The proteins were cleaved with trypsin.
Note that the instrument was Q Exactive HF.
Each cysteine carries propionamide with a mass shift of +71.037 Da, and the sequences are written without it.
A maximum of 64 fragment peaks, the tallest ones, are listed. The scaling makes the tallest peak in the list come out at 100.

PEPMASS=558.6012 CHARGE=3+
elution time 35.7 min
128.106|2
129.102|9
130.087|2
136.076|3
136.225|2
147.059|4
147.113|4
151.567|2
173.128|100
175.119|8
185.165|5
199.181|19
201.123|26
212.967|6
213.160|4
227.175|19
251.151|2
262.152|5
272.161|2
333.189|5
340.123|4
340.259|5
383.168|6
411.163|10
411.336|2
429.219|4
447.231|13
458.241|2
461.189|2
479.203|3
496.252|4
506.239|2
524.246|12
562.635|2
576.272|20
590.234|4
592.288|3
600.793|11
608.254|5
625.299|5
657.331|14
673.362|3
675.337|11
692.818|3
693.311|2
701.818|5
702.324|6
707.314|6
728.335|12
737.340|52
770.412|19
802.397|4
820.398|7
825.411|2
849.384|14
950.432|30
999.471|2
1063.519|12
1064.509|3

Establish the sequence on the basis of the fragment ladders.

Charge 3+ and m/z 558.6012 put the neutral mass of the precursor at 1672.782 Da.

Series: y; read from: C-terminus; start: water plus a proton (19.018):
y1 175.119: +156.101 = R
y2 262.152: +87.033 = S
y3 333.189: +71.037 = A
y4 447.231: +114.042 = N
y5 576.272: +129.041 = E
y6 675.337: +99.065 = V
y7 849.384: +174.047 = C(+71.04)
y8 950.432: +101.048 = T
y9 1063.519: +113.087 = L/I
Subtract the last y ion from the whole peptide (MH+): 610.27 = a gap (residues unknown)

b ladder, read from the N-terminal end, beginning with a proton (1.007):
b2 201.123: +200.116 = possibly L/I + S, or T + V
b3 272.161: +71.038 = A
b(n) 825.411: +553.250 = a gap (residues unknown)
b(n) 999.471: +174.060 = C(+71.04)

Joining the ladders at b 272.161 and y 1063.519: 339.12 = a gap (residues unknown)

Result: <gap 200.116>A<gap 339.12>LTCVENASR, incomplete where a mass is shown. Each L may be isoleucine.

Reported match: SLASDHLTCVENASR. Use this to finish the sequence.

200.116 Da is SL, whose residues add up to 200.116.
339.12 Da is SDH, whose residues add up to 339.118.
The peptide's calculated mass is 1672.784 Da.

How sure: 99%
Assignments:
a2: 173.128
y13^2: 737.340
y8: 950.432
b2: 201.123
y5: 576.272
y7: 849.384
y6-H2O: 657.331
y4: 447.231
y13-H2O^2: 728.335
y9: 1063.519
y6: 675.337
y10^2: 600.793
internal ASDH: 411.163
y1: 175.119
y12^2 M+1: 702.324
y12^2: 701.818
y2: 262.152
y3: 333.189
internal SDH: 340.123
y4-H2O: 429.219
y12-H2O^2: 692.818
y10-NH3^2: 592.288
internal HL: 251.151
y12-NH3^2: 693.311
b8: 825.411
b9: 999.471
b3: 272.161